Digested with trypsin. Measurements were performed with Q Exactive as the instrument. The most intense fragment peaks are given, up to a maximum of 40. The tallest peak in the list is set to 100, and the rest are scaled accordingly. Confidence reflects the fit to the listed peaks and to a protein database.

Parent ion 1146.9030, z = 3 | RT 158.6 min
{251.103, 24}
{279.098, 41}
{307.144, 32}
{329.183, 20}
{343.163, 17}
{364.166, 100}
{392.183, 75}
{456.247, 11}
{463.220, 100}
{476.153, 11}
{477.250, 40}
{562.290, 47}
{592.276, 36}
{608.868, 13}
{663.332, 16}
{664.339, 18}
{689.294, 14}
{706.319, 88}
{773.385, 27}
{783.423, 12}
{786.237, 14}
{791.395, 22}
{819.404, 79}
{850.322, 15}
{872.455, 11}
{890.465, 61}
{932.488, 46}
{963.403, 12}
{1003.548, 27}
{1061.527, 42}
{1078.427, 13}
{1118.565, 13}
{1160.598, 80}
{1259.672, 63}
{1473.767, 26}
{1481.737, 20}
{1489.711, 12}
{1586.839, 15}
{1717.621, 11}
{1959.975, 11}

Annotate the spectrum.
y2 +C[+57.0215]K (307.144); y3 +G (364.166); y4 +I (477.250); y5 +D (592.276); y6 +N (706.319); y7 +L (819.404); y8 +L (932.488); y9 +E (1061.527); y10 +V (1160.598); y11 +V (1259.672); y13 +DV (1473.767); y14 +L (1586.839); b2 +DY (279.098); b3 +L (392.183); b4 +A (463.220); b5 +V (562.290); b6 +T (663.332); b7 +Q (791.395); b8 +V (890.465); b9 +I (1003.548); b10 +D (1118.565); y6-NH3 (689.294); b7-H2O (773.385); b8-H2O (872.455); a2 (251.103); int(VTQ) (329.183); int(LND) (343.163); int(QVID) (456.247)

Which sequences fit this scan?
DYLAVTQVIDTNFGDEALDVVVELLNDIGC[+57.0215]K
How sure: 0.99